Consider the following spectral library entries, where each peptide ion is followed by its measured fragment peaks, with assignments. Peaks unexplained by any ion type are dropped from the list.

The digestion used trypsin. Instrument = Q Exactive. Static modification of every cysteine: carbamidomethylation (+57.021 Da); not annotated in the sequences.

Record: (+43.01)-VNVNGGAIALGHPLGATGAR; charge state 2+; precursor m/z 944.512
115.087 56 a1
143.082 144 b1
186.124 54 int(NV-CO)
214.119 182 int(NV)
257.124 655 b2
300.127 49 int(NGGA)
303.178 51 y3
328.198 219 a3
356.192 359 b3
404.226 53 y4
527.255 67 b5
532.284 160 y6
584.275 251 b6
617.358 47 y13²⁺
638.286 172 b7-NH3
655.316 195 b7
681.381 51 y15²⁺
742.419 999 y8
766.918 79 y17²⁺
873.477 75 y19²⁺
879.476 348 y9
936.000 162 p-NH3²⁺
936.500 608 y10
1049.587 332 y11
1120.619 701 y12
1146.615 54 b12
1233.704 209 y13
1418.793 251 y16
1532.824 272 y17
1533.818 350 y17 M+1
Posterior probability: 90%

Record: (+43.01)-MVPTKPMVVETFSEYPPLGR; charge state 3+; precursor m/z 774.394
102.056 59 imm E
104.053 91 imm M
120.081 385 imm F
136.076 114 imm Y
147.058 151 a1
171.114 26 int(LG)
175.054 739 b1
175.120 64 y1
199.108 51 int(PT)
217.080 23 int(SE)
221.129 62 int(TF-CO)
232.141 74 y2
249.123 26 int(TF)
270.168 130 y5²⁺
274.122 171 b2
308.198 19 int(PPL)
327.203 163 int(PTK)
328.167 24 int(PMV)
427.237 23 int(PMVV)
442.280 150 y4
522.307 106 y5-NH3
539.330 999 y5
556.282 42 int(PMVVE)
654.365 200 int(PTKPMV)
685.378 18 y6-NH3
702.394 424 y6
813.432 21 y7-H2O
831.435 190 y7
918.468 437 y8
927.479 42 b8
1026.534 21 b9
1065.541 140 y9
1155.583 18 b10
1166.580 80 y10
1238.626 52 b11-H2O
1295.623 53 y11
1394.700 22 y12
1721.850 22 y15
Posterior probability: 90%